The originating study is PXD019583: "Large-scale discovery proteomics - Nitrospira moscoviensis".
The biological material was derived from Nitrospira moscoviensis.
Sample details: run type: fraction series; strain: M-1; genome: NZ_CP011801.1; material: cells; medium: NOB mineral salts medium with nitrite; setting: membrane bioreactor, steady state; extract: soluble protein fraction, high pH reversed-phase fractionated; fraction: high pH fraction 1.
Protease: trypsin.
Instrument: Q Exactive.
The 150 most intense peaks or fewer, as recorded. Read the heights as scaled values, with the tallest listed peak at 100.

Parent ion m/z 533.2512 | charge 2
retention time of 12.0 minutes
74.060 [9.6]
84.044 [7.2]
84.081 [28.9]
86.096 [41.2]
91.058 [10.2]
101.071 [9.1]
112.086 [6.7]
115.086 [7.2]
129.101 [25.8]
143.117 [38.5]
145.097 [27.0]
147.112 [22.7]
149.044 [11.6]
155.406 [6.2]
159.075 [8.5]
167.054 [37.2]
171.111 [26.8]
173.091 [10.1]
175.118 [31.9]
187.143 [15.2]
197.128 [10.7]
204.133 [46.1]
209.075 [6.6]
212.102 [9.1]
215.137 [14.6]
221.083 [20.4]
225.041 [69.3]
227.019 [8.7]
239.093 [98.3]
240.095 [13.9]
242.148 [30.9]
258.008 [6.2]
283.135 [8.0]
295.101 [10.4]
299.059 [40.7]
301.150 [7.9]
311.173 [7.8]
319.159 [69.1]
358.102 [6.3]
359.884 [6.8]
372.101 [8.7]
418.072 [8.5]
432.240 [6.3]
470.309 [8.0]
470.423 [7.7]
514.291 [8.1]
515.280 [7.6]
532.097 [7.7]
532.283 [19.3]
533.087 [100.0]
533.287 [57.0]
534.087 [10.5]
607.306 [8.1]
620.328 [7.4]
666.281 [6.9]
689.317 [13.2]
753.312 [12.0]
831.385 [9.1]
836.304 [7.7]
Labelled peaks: 175.118 y1 | 666.281 y6 | 753.312 y7 | 171.111 b2 | 242.148 b3 | 689.317 y7-CH4SO | 831.385 y9-CH4SO | 143.117 a2 | 84.044 E-H2O immonium | 86.096 L/I immonium | 112.086 R-NH3 immonium
Top hit: GIAASASGM(+15.99)ER
Match confidence: 0.98
Modified residues: oxidation on M9; Formula: C41H72N14O17S; Error: -3.9 ppm; Bonds covered: 5 of 10; Source protein: Uridylate kinase (pyrH, A0A0K2GB29); Position in protein: 60-70; Organism: Nitrospira moscoviensis; Precursor neutral mass: 1064.488 Da